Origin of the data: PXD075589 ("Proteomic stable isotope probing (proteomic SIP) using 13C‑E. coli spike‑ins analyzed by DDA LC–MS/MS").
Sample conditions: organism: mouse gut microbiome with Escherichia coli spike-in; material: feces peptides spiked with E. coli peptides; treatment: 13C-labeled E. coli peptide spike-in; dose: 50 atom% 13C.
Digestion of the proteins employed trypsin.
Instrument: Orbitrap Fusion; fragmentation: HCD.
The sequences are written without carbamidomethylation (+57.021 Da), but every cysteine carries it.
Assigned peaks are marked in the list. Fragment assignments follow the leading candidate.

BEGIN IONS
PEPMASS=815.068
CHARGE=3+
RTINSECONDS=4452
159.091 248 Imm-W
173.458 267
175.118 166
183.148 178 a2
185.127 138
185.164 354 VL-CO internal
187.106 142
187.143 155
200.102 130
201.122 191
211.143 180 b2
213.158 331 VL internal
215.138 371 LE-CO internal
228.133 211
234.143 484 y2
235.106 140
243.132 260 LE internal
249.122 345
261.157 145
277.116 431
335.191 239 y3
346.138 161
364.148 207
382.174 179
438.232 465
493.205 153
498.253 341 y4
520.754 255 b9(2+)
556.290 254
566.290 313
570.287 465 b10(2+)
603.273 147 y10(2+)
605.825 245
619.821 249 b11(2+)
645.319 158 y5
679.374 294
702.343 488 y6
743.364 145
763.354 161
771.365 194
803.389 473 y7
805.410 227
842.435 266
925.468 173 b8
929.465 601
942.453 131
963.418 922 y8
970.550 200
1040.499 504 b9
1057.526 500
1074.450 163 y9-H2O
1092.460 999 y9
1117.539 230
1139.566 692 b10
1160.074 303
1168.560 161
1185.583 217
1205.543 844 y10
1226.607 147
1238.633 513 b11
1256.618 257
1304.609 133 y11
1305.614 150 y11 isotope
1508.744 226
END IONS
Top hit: LPWGEKDVDVVLECTGFYTSK (99%)
Theoretical neutral mass: 2442.1777 Da; Explained intensity: 54%; Cleavages seen: 13 of 20; Residues the ladder does not order: L1-P2, W3-V8, S20-K21